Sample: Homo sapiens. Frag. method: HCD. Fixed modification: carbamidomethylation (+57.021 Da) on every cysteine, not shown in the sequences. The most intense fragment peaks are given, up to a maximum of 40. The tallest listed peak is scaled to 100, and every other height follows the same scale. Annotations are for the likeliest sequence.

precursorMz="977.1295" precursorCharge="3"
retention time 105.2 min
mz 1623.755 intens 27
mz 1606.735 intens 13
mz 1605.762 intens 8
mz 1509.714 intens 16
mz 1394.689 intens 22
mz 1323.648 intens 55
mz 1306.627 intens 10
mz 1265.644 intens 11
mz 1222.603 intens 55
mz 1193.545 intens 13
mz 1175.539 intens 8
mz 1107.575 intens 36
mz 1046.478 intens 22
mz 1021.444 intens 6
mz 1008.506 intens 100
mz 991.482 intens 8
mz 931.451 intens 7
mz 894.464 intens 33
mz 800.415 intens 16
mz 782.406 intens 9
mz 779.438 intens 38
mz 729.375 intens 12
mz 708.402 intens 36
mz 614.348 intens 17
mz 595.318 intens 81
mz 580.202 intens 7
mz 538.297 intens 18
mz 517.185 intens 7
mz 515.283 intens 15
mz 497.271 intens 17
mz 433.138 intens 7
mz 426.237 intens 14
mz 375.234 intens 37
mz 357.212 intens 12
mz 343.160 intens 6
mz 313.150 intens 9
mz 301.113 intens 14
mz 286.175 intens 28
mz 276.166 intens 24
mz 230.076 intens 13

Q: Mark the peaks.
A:
276.166	y_2
375.234	y_3
538.297	y_4
595.318	y_5
708.402	y_6
779.438	y_7
894.464	y_8
1008.506	y_9
1107.575	y_10
1222.603	y_11
1323.648	y_12
1394.689	y_13
1509.714	y_14
1623.755	y_15
286.175	b_3
357.212	b_4
515.283	b_6
614.348	b_7
729.375	b_8
800.415	b_9
931.451	b_10
1046.478	b_11
1193.545	b_12
1306.627	b_13
1606.735	b_16
991.482	y_9-NH3
426.237	b_5-H2O
497.271	b_6-H2O
782.406	b_9-H2O
1175.539	b_12-H2O
230.076	int. ND
301.113	int. NDA
343.160	int. IND
433.138	int. DAMD

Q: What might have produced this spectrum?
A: TALASAVDAMDFINDATDVNDALGYVTR 99%

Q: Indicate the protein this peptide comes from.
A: Collagen alpha-1(VI) chain (COL6A1, P12109), residues 898 to 925.

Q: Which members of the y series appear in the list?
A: y2, y3, y4, y5, y6, y7, y8, y9, y10, y11, y12, y13, y14 and y15.

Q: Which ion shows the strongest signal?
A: m/z 1008.506 is identified as y_9, representing the last 9 residues (NDALGYVTR), charge 1+.

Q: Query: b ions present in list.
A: b3, b4, b6, b7, b8, b9, b10, b11, b12, b13 and b16.